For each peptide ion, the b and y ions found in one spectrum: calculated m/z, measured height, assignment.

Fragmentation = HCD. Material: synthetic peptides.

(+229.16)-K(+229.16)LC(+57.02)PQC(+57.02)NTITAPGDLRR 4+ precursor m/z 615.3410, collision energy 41
166.1137	1	y2(2+)
175.1190	72	y1
222.6557	53	y3(2+)
280.1692	4	y4(2+)
294.2177	13	b1(2+)
331.2201	2	y2
350.7597	23	b2(2+)
357.2063	40	y6(2+)
392.7249	9	y7(2+)
430.7751	100	b3(2+)
443.2487	7	y8(2+)
444.3041	22	y3
479.3014	4	b4(2+)
499.7907	2	y9(2+)
543.3307	72	b5(2+)
550.3146	2	y10(2+)
587.4281	17	b1
607.3360	2	y11(2+)
616.3525	12	y5
623.3461	24	b6(2+)
680.3675	41	b7(2+)
700.5121	7	b2
713.4053	22	y6
730.8914	16	b8(2+)
751.3806	2	y13(2+)
784.4424	5	y7
787.4333	2	b9(2+)
799.9070	3	y14(2+)
860.5428	12	b3
885.4901	10	y8
998.5742	2	y9
1064.5684	2	b15(2+)
1085.6542	4	b5

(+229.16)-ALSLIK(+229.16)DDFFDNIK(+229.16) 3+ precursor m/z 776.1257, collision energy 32
376.2757	14	y1
600.3918	43	b7(2+)
603.4027	43	y3
657.9053	100	b8(2+)
731.4395	14	b9(2+)
862.4872	57	b11(2+)
919.5087	14	b12(2+)
957.0428	14	y12(2+)
1012.5665	29	y6
1013.5849	29	y13(2+)

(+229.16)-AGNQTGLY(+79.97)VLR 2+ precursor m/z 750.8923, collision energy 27
175.1190	100	y1
288.2030	13	y2
301.2073	33	b1
358.2288	11	b2
387.2714	6	y3
472.2717	20	b3
600.3303	24	b4
630.3011	9	y4
701.3780	36	b5
743.3851	27	y5
758.3994	8	b6
800.4066	25	y6
871.4835	16	b7
901.4543	16	y7
1114.5132	10	b8
1143.5558	7	y9
1200.5773	18	y10
1213.5815	22	b9
1326.6656	39	b10

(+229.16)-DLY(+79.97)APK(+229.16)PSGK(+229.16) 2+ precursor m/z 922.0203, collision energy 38
345.1971	44	b1
376.2757	19	y1
433.2972	9	y2
458.2812	25	b2
520.3292	4	y3
536.3500	30	y6(2+)
571.8685	14	y7(2+)
613.8329	15	b6(2+)
617.3820	100	y4
693.3834	9	y8(2+)
701.3109	28	b3
749.9254	17	y9(2+)
772.3480	23	b4
974.6399	5	y5
1071.6926	41	y6
1142.7297	17	y7
1226.6587	20	b6
1498.8435	5	y9

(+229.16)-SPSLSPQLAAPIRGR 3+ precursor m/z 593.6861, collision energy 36
175.1190	13	y1
232.1404	8	y2
299.6928	13	y5(2+)
317.2022	32	b1
335.2114	8	y6(2+)
370.7299	8	y7(2+)
427.2720	5	y8(2+)
501.2870	21	b3
539.8276	29	y10(2+)
583.3436	11	y11(2+)
598.3784	26	y5
614.3711	39	b4
639.8857	3	y12(2+)
669.4155	18	y6
683.4017	24	y13(2+)
701.4031	100	b5
731.9281	39	y14(2+)
740.4526	26	y7
774.4590	3	b13(2+)
802.9697	8	b14(2+)
853.5366	13	y8
926.5145	29	b7
981.5952	5	y9
1039.5985	3	b8
1078.6479	8	y10

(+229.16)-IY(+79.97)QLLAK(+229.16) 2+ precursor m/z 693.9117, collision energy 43
343.2543	88	b1
376.2757	100	y1
447.3128	84	y2
560.3969	45	y3
586.2839	26	b2
673.4810	22	y4
714.3425	47	b3
801.5396	9	y5
827.4266	39	b4
940.5106	28	b5
1011.5477	12	b6
1044.5692	11	y6

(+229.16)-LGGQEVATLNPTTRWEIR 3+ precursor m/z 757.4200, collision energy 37
175.1190	52	y1
288.2030	100	y2
343.2543	22	b1
380.2166	1	y5(2+)
400.2757	8	b2
417.2456	4	y3
430.7405	2	y6(2+)
457.2972	8	b3
529.7907	8	y8(2+)
585.3558	16	b4
586.8122	2	y9(2+)
603.3250	8	y4
643.3542	3	y10(2+)
693.8781	2	y11(2+)
714.3984	53	b5
729.3966	3	y12(2+)
778.9308	8	y13(2+)
813.4668	16	b6
834.4675	5	b14(2+)
843.4521	6	y14(2+)
884.5039	16	b7
907.4814	1	y15(2+)
927.5072	3	b15(2+)
935.9921	2	y16(2+)
964.5029	14	y17(2+)
985.5516	11	b8
992.0285	26	b16(2+)
1048.5706	7	b17(2+)
1058.5741	26	y8
1098.6356	2	b9
1172.6171	2	y9
1212.6786	5	b10

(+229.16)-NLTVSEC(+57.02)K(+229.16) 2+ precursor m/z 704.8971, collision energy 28
344.2131	86	b1
376.2757	77	y1
457.2972	89	b2
536.3064	72	y2
558.3448	81	b3
657.4133	68	b4
665.3490	29	y3
752.3810	100	y4
851.4494	59	y5
873.4879	30	b6
952.4971	97	y6
1065.5812	51	y7

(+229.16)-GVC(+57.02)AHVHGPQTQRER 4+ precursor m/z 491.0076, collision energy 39
175.1190	70	y1
287.1917	14	b1
304.1616	10	y2
330.8429	3	b7(3+)
345.1881	2	y5(2+)
370.1917	14	y9(3+)
377.6970	29	b5(2+)
386.2601	37	b2
403.2145	2	y10(3+)
427.2312	5	b6(2+)
457.7438	18	y7(2+)
486.2545	63	y8(2+)
495.7607	5	b7(2+)
524.2714	11	b8(2+)
546.2907	97	b3
553.2896	4	b13(3+)
554.7839	61	y9(2+)
588.3212	4	y4
596.3038	2	b14(3+)
604.3182	24	y10(2+)
617.3278	100	b4
672.8476	6	y11(2+)
689.3689	4	y5
708.3661	4	y12(2+)
754.3868	26	b5
788.3815	4	y13(2+)
817.4275	3	y6
853.4552	9	b6
914.4802	5	y7
971.5017	10	y8

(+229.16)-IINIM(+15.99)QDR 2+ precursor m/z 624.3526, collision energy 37
175.1190	100	y1
290.1459	5	y2
343.2543	63	b1
418.2045	11	y3
456.3383	31	b2
570.3813	72	b3
683.4653	45	b4
792.3669	2	y6
830.5007	7	b5
905.4509	8	y7
958.5593	2	b6
1073.5863	6	b7

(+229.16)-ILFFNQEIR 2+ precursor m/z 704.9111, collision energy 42
175.1190	93	y1
288.2030	100	y2
343.2543	92	b1
417.2456	6	y3
456.3383	62	b2
477.2456	2	y7(2+)
545.3042	7	y4
603.4067	60	b3
659.3471	6	y5
750.4752	21	b4
806.4155	10	y6
864.5181	15	b5
953.4839	15	y7
992.5767	7	b6
1066.5680	24	y8
1121.6193	6	b7

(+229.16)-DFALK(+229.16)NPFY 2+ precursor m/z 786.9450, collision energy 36
182.0812	4	y1
329.1496	9	y2
345.1971	47	b1
426.2024	14	y3
492.2656	25	b2
517.3259	47	b5(2+)
563.3027	58	b3
574.3474	100	b6(2+)
622.8738	25	b7(2+)
676.3867	39	b4
696.4080	29	b8(2+)
897.5032	20	y5
1010.5872	14	y6
1033.6447	14	b5
1081.6244	11	y7
1147.6876	19	b6
1228.6927	14	y8